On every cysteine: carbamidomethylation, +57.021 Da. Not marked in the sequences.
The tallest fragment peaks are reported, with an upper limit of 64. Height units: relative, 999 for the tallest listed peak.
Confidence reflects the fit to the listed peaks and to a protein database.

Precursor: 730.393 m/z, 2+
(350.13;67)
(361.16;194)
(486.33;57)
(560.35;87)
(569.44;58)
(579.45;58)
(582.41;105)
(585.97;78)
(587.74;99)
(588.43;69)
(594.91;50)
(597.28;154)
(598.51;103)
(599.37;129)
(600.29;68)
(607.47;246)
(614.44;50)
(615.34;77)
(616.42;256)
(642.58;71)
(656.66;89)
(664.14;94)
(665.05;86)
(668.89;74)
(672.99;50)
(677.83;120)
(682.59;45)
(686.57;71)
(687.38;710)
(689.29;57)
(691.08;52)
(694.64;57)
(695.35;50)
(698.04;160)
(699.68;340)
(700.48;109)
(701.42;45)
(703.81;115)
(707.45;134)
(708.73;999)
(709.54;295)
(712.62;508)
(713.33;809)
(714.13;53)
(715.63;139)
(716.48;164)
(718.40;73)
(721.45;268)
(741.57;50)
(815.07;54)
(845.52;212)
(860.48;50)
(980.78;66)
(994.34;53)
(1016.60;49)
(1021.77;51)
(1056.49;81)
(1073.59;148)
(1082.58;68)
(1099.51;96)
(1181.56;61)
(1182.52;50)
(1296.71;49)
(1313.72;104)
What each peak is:
ion	m/z
p-H2O²⁺	721.45
y11²⁺	616.42
y11-H2O²⁺	607.47
y7	845.52
y3	361.16
y6	716.48
b6-H2O	597.28
y9	1073.59
b12	1313.72
b10	1099.51
y12-H2O²⁺	664.14
b6	615.34
y5	588.43
b10-NH3	1082.58
y12²⁺	672.99
b12-NH3	1296.71
y8	1016.60
Putative peptide: DLGTGK[+43.0058]EQNITIK
Assignment confidence: 90%
Other contenders: none
Modified residues: carbamylation on K6
Molecular formula: C61H106N18O23
Backbone bonds with an ion: 9 of 12
Protein: Chaperone protein DnaK (dnaK, P17820)
Location: 460-472
Species: Bacillus subtilis
Measured neutral mass: 1458.771 Da
Stretches of unproven order: G3-T4, N9-I10, T11-I12

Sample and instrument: The origin of the sample is Bacillus subtilis subsp. subtilis str. 168. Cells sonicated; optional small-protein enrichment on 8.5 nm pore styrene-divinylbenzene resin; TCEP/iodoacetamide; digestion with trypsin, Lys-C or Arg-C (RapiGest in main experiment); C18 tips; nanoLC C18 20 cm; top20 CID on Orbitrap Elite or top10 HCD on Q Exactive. Conditions of this sample: strain: 168 trp+; material: cells; extract: Lys-C digest; method: LTQ Orbitrap Elite, CID. Peptides were produced with trypsin as the protease. Which fragmentation method? CID. Fragment m/z values are accurate only to about 0.5.